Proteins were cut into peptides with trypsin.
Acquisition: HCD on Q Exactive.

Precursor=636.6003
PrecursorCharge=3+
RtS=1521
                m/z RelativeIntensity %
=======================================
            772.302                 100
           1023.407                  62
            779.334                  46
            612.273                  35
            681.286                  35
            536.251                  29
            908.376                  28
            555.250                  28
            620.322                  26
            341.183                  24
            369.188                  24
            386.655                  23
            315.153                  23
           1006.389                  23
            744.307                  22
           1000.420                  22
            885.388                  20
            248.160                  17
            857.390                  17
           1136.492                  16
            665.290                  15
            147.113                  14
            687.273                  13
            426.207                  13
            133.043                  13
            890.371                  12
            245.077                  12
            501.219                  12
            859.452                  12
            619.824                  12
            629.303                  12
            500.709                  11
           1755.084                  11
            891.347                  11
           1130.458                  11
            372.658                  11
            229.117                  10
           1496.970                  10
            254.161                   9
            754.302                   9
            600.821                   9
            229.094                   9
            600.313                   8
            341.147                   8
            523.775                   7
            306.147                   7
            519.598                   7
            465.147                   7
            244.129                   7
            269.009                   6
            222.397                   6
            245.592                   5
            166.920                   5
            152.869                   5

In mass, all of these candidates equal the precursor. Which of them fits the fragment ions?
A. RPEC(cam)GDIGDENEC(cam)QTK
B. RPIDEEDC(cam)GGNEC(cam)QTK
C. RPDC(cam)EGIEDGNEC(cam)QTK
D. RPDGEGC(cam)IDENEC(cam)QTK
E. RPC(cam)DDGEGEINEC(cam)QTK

D; RPDGEGC(cam)IDENEC(cam)QTK. The number of matched b and y ions is 11 for A, 6 for B, 7 for C, 18 for D and 6 for E.

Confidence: 0.99
Interpreted peaks: 133.04 is Imm-C(cam); 147.11 is y1; 229.12 is ID internal; 245.08 is DE internal; 248.16 is y2; 254.16 is b2; 369.19 is b3; 386.66 is b7 2+; 426.21 is b4; 500.71 is b9 2+; 536.25 is y4; 555.25 is b5; 612.27 is b6; 665.29 is y5; 744.31 is a7; 772.30 is b7; 779.33 is y6; 857.39 is a8; 885.39 is b8; 890.37 is y7-H2O; 891.35 is y7-NH3; 908.38 is y7; 1000.42 is b9; 1023.41 is y8; 1136.49 is y9